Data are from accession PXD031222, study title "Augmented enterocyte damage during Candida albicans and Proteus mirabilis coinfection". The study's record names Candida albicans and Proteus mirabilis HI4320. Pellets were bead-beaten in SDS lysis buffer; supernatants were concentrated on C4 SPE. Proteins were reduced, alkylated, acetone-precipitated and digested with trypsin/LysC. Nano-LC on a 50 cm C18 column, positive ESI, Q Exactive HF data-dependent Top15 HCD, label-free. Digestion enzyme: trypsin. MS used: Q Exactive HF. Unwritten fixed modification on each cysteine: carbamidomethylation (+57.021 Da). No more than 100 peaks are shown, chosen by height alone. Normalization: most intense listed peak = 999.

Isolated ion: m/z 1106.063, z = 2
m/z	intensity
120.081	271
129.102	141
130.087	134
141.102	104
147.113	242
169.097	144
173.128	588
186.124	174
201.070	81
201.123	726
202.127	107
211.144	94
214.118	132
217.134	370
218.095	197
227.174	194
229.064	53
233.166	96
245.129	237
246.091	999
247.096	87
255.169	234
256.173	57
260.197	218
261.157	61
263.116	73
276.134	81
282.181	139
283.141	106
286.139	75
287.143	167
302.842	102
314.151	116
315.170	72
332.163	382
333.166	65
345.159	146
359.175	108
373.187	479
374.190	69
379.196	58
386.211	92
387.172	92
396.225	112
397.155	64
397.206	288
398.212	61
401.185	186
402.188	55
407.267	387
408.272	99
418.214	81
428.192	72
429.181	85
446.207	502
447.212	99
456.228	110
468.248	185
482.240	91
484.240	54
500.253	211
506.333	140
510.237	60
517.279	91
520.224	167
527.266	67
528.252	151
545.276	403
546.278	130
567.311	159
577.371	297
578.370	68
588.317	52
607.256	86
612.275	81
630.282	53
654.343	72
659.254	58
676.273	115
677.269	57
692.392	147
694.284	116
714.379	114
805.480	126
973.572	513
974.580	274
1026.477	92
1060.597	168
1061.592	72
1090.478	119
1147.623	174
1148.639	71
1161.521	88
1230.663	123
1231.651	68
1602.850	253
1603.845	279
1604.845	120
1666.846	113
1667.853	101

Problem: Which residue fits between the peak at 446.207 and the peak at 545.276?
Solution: Delta = 99.069; match: valine (V) (residue mass 99.068).

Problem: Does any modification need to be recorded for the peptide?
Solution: Yes. Modification entry: oxidation on M9.

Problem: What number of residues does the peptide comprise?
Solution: Residue count: 20.

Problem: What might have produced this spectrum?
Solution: SLMNVPFQM(ox)SSPALDAVFLK
Confidence in the match: almost certain, 99%
Next best: none

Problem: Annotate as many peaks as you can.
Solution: 120.081 -> Imm-F | 129.102 -> y1-H2O | 130.087 -> y1-NH3 | 147.113 -> y1 | 173.128 -> a2 | 201.123 -> b2 | 202.127 -> b2 isotope | 260.197 -> y2 | 282.181 -> internal PAL | 286.139 -> internal DAV | 314.151 -> b3-H2O | 332.163 -> b3 | 333.166 -> b3 isotope | 345.159 -> internal MNV | 359.175 -> internal LMN | 373.187 -> internal PFQ | 374.190 -> internal PFQ isotope | 397.206 -> internal PALD | 398.212 -> internal PALD isotope | 407.267 -> y3 | 408.272 -> y3 isotope | 418.214 -> a4 | 428.192 -> b4-H2O | 429.181 -> b4-NH3 | 446.207 -> b4 | 447.212 -> b4 isotope | 468.248 -> internal PALDA | 506.333 -> y4 | 517.279 -> a5 | 520.224 -> internal PFQM(ox) | 527.266 -> b5-H2O | 528.252 -> b5-NH3 | 545.276 -> b5 | 546.278 -> b5 isotope | 567.311 -> internal PALDAV | 577.371 -> y5 | 578.370 -> y5 isotope | 607.256 -> internal PFQM(ox)S | 692.392 -> y6 | 694.284 -> internal PFQM(ox)SS | 805.480 -> y7 | 973.572 -> y9 | 974.580 -> y9 isotope | 1060.597 -> y10 | 1061.592 -> y10 isotope | 1147.623 -> y11 | 1230.663 -> y12-CH4SO | 1602.850 -> y15-CH4SO | 1603.845 -> y15-CH4SO isotope | 1604.845 -> y15-CH4SO 2nd isotope | 1666.846 -> y15 | 1667.853 -> y15 isotope

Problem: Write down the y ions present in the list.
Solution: y1, y2, y3, y4, y5, y6, y7, y9, y10, y11 and y15.

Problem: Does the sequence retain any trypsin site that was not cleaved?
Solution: Count: 0.

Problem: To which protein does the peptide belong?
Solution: Phosphoserine aminotransferase (serC, B4ET24, Proteus mirabilis), residues 296 to 315.